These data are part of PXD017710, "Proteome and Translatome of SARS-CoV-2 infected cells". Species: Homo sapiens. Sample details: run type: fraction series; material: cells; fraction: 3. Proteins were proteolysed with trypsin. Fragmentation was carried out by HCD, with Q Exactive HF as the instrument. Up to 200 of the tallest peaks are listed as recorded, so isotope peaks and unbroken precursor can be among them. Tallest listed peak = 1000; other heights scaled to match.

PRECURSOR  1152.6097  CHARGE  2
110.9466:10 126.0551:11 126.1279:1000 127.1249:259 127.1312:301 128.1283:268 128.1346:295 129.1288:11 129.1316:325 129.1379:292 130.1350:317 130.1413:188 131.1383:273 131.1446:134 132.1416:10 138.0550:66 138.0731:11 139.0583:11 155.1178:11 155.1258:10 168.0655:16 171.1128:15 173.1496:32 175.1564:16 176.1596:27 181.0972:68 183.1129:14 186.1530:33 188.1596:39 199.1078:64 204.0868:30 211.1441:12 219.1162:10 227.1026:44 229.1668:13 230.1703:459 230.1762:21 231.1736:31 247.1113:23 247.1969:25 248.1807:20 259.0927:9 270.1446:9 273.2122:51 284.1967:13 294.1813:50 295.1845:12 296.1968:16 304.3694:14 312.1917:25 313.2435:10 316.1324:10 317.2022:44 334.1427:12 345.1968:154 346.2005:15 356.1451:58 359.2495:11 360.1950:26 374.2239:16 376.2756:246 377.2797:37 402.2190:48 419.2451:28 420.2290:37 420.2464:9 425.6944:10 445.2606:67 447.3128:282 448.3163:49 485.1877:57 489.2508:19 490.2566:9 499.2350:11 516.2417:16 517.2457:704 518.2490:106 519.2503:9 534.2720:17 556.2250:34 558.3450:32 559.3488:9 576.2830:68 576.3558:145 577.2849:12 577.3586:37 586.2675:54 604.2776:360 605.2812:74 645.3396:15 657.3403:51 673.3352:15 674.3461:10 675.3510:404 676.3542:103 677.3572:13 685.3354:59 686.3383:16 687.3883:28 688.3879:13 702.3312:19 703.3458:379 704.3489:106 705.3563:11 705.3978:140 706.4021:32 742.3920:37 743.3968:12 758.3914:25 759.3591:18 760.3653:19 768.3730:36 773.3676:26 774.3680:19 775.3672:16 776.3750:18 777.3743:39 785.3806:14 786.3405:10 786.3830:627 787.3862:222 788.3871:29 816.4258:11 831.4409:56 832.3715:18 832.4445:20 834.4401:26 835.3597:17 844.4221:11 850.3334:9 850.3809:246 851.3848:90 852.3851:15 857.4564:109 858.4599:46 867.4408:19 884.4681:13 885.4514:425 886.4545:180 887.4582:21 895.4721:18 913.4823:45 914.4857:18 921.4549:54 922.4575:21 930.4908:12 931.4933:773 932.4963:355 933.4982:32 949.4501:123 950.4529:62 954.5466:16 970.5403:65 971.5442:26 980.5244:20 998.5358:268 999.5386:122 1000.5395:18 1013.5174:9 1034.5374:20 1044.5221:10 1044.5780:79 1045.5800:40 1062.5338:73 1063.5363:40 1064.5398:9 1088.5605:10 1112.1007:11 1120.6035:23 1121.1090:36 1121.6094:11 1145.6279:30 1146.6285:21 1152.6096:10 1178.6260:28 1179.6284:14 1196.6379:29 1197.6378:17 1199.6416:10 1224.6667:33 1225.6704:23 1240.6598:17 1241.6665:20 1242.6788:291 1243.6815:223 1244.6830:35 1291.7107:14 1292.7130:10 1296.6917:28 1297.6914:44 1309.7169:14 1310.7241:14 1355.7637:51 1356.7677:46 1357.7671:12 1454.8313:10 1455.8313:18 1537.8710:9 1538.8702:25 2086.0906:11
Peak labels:
- 376.2756: y1+
- 447.3128: y2+
- 576.3558: y3+
- 705.3978: y4+
- 834.4401: y5+
- 931.4933: y6+
- 1044.5780: y7+
- 1145.6279: y8+
- 1242.6788: y9+
- 1355.7637: y10+
- 1454.8313: y11+
- 345.1968: b1+
- 402.2190: b2+
- 517.2457: b3+
- 604.2776: b4+
- 703.3458: b5+
- 850.3809: b6+
- 949.4501: b7+
- 1062.5338: b8+
- 359.2495: y1-NH3+
- 558.3450: y3-H2O+
- 687.3883: y4-H2O+
- 816.4258: y5-H2O+
- 913.4823: y6-H2O+
- 1224.6667: y9-H2O+
- 1537.8710: y12-CH4SO+
- 499.2350: b3-H2O+
- 586.2675: b4-H2O+
- 685.3354: b5-H2O+
- 786.3830: b6-CH4SO+
- 832.3715: b6-H2O+
- 885.4514: b7-CH4SO+
- 998.5358: b8-CH4SO+
- 1044.5221: b8-H2O+
- 1196.6379: b10-CH4SO+
- 1309.7169: b11-CH4SO+
- 317.2022: a1+
- 374.2239: a2+
- 489.2508: a3+
- 576.2830: a4+
- 675.3510: a5+
- 921.4549: a7+
- 1034.5374: a8+
- 1120.6035: precursor-CH4SO++
- 1152.6096: precursor++
- 171.1128: int(PT-CO)
- 181.0972: int(PT-H2O)
- 199.1078: int(PT)
- 211.1441: int(LP)
- 219.1162: int(VM(ox)-CO)
- 227.1026: int(PE)
- 247.1113: int(VM(ox))
- 259.0927: int(EE)
- 294.1813: int(LPT-H2O)
- 312.1917: int(LPT)
- 316.1324: int(SVM(ox)-H2O)
- 334.1427: int(SVM(ox))
- 356.1451: int(PEE)
- 360.1950: int(M(ox)VL)
- 485.1877: int(PEEE)
- 556.2250: int(PEEEA)
- 230.1703: cleaved tag
- 126.1279: tag reporter
- 127.1249: tag reporter
- 127.1312: tag reporter
- 128.1283: tag reporter
- 128.1346: tag reporter
- 129.1288: tag reporter
- 129.1316: tag reporter
- 129.1379: tag reporter
- 130.1350: tag reporter
- 130.1413: tag reporter
- 131.1383: tag reporter
- 131.1446: tag reporter
- 132.1416: tag reporter isotope
- 231.1736: cleaved tag isotope
- 295.1845: int(LPT-H2O) isotope
- 346.2005: b1+ isotope
- 377.2797: y1+ isotope
- 448.3163: y2+ isotope
- 490.2566: a3+ isotope
- 518.2490: b3+ isotope
- 519.2503: b3+ 2nd isotope
- 559.3488: y3-H2O+ isotope
- 577.2849: a4+ isotope
- 577.3586: y3+ isotope
- 605.2812: b4+ isotope
- 676.3542: a5+ isotope
- 677.3572: a5+ 2nd isotope
- 686.3383: b5-H2O+ isotope
- 688.3879: y4-H2O+ isotope
- 704.3489: b5+ isotope
- 705.3563: b5+ 2nd isotope
- 706.4021: y4+ isotope
- 787.3862: b6-CH4SO+ isotope
- 788.3871: b6-CH4SO+ 2nd isotope
- 851.3848: b6+ isotope
- 852.3851: b6+ 2nd isotope
- 886.4545: b7-CH4SO+ isotope
- 887.4582: b7-CH4SO+ 2nd isotope
- 914.4857: y6-H2O+ isotope
- 922.4575: a7+ isotope
- 932.4963: y6+ isotope
- 933.4982: y6+ 2nd isotope
- 950.4529: b7+ isotope
- 999.5386: b8-CH4SO+ isotope
- 1000.5395: b8-CH4SO+ 2nd isotope
- 1045.5800: y7+ isotope
- 1063.5363: b8+ isotope
- 1064.5398: b8+ 2nd isotope
- 1121.1090: precursor-CH4SO++ isotope
- 1121.6094: precursor-CH4SO++ 2nd isotope
- 1146.6285: y8+ isotope
- 1197.6378: b10-CH4SO+ isotope
- 1225.6704: y9-H2O+ isotope
- 1243.6815: y9+ isotope
- 1244.6830: y9+ 2nd isotope
- 1310.7241: b11-CH4SO+ isotope
- 1356.7677: y10+ isotope
- 1357.7671: y10+ 2nd isotope
Possible identities: {"(tmt)-DGDSVM(ox)VLPTIPEEEAK(tmt)": "very high"}
PTMs: a TMT 6/10/11-plex tag on the N-terminus, oxidation on M6 and a TMT 6/10/11-plex tag on K17 | Matched intensity: 88% | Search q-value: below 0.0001 | From protein: Peroxiredoxin-6 (PRDX6, P30041) | Position in protein: 183-199 | Organism: Homo sapiens | Measured neutral mass: 2303.205 Da